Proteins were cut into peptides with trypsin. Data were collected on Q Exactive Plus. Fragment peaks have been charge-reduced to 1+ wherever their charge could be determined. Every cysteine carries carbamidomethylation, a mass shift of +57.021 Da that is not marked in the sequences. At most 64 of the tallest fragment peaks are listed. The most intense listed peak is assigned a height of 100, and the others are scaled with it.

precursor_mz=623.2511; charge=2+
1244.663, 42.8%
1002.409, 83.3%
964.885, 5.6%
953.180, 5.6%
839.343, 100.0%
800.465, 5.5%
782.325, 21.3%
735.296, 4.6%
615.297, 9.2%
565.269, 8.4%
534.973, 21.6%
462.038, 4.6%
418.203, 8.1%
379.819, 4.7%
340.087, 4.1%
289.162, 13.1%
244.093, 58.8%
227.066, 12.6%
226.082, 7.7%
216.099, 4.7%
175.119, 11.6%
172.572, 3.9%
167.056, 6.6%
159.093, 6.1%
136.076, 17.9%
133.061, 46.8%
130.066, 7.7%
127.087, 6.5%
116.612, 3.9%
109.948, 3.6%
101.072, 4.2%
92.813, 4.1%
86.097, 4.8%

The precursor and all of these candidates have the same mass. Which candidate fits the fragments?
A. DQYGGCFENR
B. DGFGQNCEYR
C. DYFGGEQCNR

A, which is DQYGGCFENR.

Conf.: confident
Explained peaks:
ion	m/z
Q immonium	101.072
Y immonium	136.076
y1	175.119
a2	216.099
b2-H2O	226.082
b2-NH3	227.066
b2	244.093
y2	289.162
y3	418.203
y4	565.269
y6	782.325
y7	839.343
y8	1002.409